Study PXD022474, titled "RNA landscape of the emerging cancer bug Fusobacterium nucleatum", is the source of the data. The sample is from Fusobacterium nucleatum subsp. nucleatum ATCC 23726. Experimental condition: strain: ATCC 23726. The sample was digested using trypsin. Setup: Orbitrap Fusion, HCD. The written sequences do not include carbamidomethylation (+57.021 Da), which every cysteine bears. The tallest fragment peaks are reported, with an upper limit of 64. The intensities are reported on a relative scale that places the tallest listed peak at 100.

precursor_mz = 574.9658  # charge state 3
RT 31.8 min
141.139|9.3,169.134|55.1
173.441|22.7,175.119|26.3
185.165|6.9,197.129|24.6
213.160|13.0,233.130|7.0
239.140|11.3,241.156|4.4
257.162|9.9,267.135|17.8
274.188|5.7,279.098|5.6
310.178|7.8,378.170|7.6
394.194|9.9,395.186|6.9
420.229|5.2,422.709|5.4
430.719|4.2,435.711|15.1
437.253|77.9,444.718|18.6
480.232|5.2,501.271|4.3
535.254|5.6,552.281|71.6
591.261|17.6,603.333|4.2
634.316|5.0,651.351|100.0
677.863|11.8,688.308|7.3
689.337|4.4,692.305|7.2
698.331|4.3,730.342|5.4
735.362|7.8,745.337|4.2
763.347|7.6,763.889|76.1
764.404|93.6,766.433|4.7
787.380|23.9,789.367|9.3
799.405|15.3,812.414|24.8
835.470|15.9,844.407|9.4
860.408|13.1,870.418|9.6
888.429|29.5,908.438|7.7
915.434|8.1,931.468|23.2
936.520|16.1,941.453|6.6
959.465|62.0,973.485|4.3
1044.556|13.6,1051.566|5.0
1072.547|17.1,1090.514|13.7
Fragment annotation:
175.119 y1
274.188 y2
437.253 y3
552.281 y4
651.351 y5
835.470 y7
936.520 y8
677.863 y11²⁺
763.889 y13²⁺
799.405 y14²⁺
197.129 b2
787.380 b7
394.194 b7²⁺
888.429 b8
444.718 b8²⁺
959.465 b9
480.232 b9²⁺
1072.547 b10
257.162 y2-NH3
420.229 y3-NH3
535.254 y4-NH3
634.316 y5-NH3
870.418 b8-H2O
435.711 b8-H2O²⁺
941.453 b9-H2O
169.134 a2
931.468 a9
1044.556 a10
185.165 int(IV-CO)
213.160 int(IV)
279.098 int(DY)
378.170 int(VDY)
First choice: [Delta:H(2)C(2)]-VAGDRFDTAIVDYVR
Conf.: 75%
Other contenders: something unlisted, 25%
Precursor neutral mass: 1721.876 Da